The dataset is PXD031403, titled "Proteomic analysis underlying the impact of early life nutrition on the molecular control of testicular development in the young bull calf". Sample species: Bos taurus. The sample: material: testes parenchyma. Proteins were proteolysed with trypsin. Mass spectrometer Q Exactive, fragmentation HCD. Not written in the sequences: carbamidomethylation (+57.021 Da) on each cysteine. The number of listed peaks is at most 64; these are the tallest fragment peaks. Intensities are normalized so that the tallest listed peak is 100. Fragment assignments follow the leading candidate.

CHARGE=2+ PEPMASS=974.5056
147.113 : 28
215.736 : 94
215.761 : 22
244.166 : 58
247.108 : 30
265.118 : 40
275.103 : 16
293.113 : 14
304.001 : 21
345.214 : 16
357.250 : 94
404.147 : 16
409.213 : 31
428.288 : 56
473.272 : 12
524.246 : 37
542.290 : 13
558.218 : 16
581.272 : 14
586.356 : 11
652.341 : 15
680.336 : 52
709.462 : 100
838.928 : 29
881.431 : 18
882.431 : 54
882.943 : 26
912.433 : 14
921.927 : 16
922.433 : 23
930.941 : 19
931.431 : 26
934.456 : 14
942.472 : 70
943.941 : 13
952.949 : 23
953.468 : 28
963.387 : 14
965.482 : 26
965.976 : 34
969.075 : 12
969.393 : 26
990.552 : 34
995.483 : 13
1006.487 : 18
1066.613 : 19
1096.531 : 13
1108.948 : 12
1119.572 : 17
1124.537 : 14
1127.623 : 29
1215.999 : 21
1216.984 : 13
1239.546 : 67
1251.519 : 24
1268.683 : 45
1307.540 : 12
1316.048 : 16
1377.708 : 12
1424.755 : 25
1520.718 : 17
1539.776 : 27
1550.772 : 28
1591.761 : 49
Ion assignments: y1 +K = 147.113; y3 +PL = 357.250; y4 +A = 428.288; y7 +PAL = 709.462; y10 +LED = 1066.613; y12 +SD = 1268.683; y14 +GV = 1424.755; y15 +D = 1539.776; y16²⁺ +H = 838.928; y17²⁺ +S = 882.431; b4 = 409.213; b5 +D = 524.246; b6 +G = 581.272; b7 +V = 680.336; b10 +SDL = 995.483; b11 +E = 1124.537; b12 +D = 1239.546; b15 +PAL = 1520.718; b16 +A = 1591.761; a3 = 244.166; a7 = 652.341; a11 = 1096.531; prec-H2O²⁺ = 965.482; prec-NH3²⁺ = 965.976
What it could be: {"ALSHDGVSDLEDPALAPLK": 0.99}
PTMs: none | Share of listed intensity explained: 50% | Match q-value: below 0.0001 | Source protein: Gasdermin E (GSDME, E1BFC3) | Observed mass: 1946.997 Da | Order taken from the database: A1-L2, S8-D9, P13-L15, P17-L18